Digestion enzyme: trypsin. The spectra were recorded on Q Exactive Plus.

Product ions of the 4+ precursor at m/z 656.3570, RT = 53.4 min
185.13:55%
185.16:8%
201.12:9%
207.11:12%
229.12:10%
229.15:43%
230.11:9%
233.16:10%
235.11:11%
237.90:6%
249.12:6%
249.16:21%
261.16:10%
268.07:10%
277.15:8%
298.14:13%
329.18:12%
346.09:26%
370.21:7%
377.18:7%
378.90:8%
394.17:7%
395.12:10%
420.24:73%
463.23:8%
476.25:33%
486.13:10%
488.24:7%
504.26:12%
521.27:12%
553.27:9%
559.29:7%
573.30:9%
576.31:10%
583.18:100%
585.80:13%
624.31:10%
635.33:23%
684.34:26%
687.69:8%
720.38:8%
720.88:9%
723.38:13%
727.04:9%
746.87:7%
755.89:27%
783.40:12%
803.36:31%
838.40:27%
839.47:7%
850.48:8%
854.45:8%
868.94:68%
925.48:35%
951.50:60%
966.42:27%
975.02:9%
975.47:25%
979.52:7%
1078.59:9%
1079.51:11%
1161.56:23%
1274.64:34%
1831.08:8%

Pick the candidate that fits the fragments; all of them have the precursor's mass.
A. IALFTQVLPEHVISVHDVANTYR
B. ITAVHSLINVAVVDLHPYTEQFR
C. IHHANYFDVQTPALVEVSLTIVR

The answer is A, IALFTQVLPEHVISVHDVANTYR. Matched b and y ions stand at 14 for A, 0 for B and 1 for C.

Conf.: 99%
Peak annotations:
- y4, 553.27
- y5 +A, 624.31
- y6 +V, 723.38
- y7 +D, 838.40
- y8 +H, 975.47
- y8^2, 488.24
- y10 +SV, 1161.56
- y11 +I, 1274.64
- y13^2 +HV, 755.89
- y13^3, 504.26
- y15^2 +PE, 868.94
- y16^2 +L, 925.48
- y17^2 +V, 975.02
- b2 +IA, 185.13
- int. TQV, 329.18
- int. FTQ, 377.18
- int. PEHV, 463.23
- int. FTQV, 476.25
- int. PEHVI, 576.31